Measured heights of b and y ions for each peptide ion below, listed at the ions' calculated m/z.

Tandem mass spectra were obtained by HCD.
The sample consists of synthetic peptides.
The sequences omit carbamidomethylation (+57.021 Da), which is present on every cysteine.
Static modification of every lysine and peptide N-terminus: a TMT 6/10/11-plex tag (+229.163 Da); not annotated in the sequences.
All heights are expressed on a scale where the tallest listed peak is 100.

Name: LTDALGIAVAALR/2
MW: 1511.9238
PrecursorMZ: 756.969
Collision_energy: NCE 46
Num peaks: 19
175.119 100 y1
288.203 10 y2
343.254 37 b1
359.240 10 y3
430.277 11 y4
444.302 10 b2
529.346 6 y5
559.329 90 b3
600.383 9 y6
630.366 25 b4
713.467 4 y7
743.450 17 b5
770.488 16 y8
800.472 76 b6
883.572 9 y9
913.556 23 b7
954.609 50 y10
984.593 27 b8
1170.684 10 y12

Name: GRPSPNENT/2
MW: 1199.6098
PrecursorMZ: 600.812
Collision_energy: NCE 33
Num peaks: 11
120.066 5 y1
234.108 9 y2
314.192 6 b4(2+)
419.740 19 b6(2+)
443.293 15 b2
484.262 83 b7(2+)
541.283 100 b8(2+)
574.247 13 y5
758.332 8 y7
838.473 8 b6
967.516 10 b7

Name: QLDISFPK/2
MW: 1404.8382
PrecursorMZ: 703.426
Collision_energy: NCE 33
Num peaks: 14
358.229 51 b1
376.276 8 y1
471.313 23 b2
473.328 100 y2
586.340 92 b3
620.397 18 y3
699.424 27 b4
707.429 37 y4
786.456 25 b5
820.513 44 y5
933.524 25 b6
935.540 16 y6
1030.577 1 b7
1048.624 19 y7

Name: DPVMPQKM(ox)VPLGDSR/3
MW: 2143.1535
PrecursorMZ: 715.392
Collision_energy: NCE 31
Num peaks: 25
175.119 4 y1
262.151 100 y2
345.197 40 b1
442.250 2 b2
541.318 8 b3
624.353 1 y9(2+)
627.868 9 b7(2+)
644.336 15 y6
672.359 20 b4
688.382 6 y10(2+)
701.385 11 b8(2+)
736.908 16 y11(2+)
743.405 5 y7
750.920 18 b9(2+)
799.446 1 b10(2+)
802.429 3 y12(2+)
851.963 1 y13(2+)
855.988 4 b11(2+)
884.499 1 b12(2+)
890.440 2 y8
897.470 2 b6
900.489 31 y14(2+)
942.012 65 b13(2+)
985.528 3 b14(2+)
1472.809 2 y11

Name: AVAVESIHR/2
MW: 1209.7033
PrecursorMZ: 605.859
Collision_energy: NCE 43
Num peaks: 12
175.119 100 y1
301.207 38 b1
312.178 10 y2
400.276 31 b2
471.313 35 b3
512.294 16 y4
570.381 31 b4
699.424 34 b5
786.456 34 b6
811.442 12 y7
899.540 11 b7
910.510 15 y8

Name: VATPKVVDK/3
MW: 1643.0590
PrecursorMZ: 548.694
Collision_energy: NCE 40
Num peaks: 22
329.239 52 b1
376.276 100 y1
400.276 47 b2
478.321 21 b5(2+)
491.303 27 y2
501.323 50 b3
523.852 3 y5(2+)
527.855 18 b6(2+)
572.379 77 y6(2+)
577.389 13 b7(2+)
590.371 33 y3
598.376 1 b4
622.903 22 y7(2+)
634.903 48 b8(2+)
658.421 44 y8(2+)
689.440 23 y4
955.634 2 b5
1046.697 3 y5
1054.703 1 b6
1143.750 12 y6
1268.798 1 b8
1315.835 5 y8

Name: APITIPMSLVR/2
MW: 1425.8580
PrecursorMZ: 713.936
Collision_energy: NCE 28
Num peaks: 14
175.119 15 y1
301.207 100 b1
398.260 2 b2
511.344 6 b3
563.836 5 y10(2+)
612.392 8 b4
702.397 19 y6
725.476 25 b5
815.481 5 y7
916.528 8 y8
1029.613 3 y9
1126.665 91 y10
1153.685 5 b9
1252.754 9 b10